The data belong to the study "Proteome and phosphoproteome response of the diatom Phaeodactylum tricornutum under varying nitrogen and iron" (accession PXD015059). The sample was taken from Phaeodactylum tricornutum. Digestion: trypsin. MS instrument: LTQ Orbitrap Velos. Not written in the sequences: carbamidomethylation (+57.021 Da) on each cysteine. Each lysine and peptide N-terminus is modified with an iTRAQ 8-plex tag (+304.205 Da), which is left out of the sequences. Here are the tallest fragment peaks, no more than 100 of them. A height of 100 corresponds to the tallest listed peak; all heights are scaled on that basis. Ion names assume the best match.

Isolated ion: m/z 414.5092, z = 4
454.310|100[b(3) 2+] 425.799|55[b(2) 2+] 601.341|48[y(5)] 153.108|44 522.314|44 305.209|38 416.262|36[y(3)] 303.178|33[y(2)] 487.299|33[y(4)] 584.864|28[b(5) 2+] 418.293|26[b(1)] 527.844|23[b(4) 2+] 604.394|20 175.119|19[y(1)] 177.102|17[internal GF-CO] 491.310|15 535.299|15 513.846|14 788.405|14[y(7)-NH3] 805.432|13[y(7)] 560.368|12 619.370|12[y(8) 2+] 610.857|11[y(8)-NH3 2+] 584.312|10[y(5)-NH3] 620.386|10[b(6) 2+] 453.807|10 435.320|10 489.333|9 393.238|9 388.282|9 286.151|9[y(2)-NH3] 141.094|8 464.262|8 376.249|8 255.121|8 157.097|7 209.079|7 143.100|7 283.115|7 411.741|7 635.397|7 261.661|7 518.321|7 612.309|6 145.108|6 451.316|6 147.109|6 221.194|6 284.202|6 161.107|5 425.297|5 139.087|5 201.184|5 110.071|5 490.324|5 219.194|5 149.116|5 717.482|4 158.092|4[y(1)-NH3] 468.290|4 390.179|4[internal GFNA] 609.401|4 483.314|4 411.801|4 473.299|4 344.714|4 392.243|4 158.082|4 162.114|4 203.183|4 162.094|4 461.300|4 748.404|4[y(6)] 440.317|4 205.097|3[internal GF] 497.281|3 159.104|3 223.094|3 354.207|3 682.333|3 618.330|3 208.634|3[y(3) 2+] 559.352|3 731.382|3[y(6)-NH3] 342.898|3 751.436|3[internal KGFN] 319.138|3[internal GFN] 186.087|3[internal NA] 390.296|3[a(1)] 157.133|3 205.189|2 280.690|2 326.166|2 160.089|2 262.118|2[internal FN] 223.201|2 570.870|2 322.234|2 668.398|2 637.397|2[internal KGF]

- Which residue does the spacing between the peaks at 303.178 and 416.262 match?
  Here the gap is 113.084, a match for leucine or isoleucine (L/I) with its residue mass of 113.084.

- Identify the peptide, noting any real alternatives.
  LKGFNAIQR [confident]

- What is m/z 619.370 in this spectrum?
  m/z 619.370 is assigned as y(8) 2+, that is, the last 8 residues (KGFNAIQR), charge 2+.